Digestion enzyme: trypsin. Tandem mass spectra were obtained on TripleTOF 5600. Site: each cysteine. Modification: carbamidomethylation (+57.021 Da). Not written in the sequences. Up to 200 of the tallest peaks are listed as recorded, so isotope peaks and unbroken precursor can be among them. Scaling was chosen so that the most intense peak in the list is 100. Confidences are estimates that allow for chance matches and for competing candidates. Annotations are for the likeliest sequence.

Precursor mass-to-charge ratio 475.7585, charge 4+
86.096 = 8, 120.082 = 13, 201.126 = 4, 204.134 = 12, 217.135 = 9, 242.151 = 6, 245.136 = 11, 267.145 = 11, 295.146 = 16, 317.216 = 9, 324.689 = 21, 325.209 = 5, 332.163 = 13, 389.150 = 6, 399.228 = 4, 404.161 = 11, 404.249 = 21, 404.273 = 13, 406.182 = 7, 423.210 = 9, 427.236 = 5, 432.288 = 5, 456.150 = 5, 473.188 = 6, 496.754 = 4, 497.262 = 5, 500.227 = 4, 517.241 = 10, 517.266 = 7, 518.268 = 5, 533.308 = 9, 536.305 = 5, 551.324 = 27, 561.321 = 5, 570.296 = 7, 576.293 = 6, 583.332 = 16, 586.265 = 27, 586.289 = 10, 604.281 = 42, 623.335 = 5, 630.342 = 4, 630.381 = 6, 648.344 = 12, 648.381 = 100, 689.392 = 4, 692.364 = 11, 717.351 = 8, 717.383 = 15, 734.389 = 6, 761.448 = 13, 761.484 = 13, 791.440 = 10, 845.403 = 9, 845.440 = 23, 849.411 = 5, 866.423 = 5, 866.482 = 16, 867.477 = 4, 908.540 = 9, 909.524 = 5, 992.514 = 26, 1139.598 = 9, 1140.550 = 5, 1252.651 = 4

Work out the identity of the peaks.
204.134: y2
317.216: y3
404.249: y4
551.324: y5
648.381: y6
324.689: y6 2+
761.448: y7
908.540: y8
404.161: b3
517.241: b4
604.281: b5
717.351: b6
845.403: b7
423.210: b7 2+
496.754: b8 2+
1252.651: b10
533.308: y5-H2O
583.332: y10-H2O 2+
500.227: b4-NH3
586.265: b5-H2O
242.151: LQ internal
295.146: FF internal
332.163: PFS internal
389.150: CDI internal
86.096: imm L/I
120.082: imm F

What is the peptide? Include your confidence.
1. KCDISLQFFLPFSLGK - 99%

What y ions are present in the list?
y2, y3, y4, y5, y6, y7 and y8.

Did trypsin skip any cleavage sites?
Cleavage was missed after K1, for a total of 1.

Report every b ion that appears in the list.
b3, b4, b5, b6, b7, b8 and b10.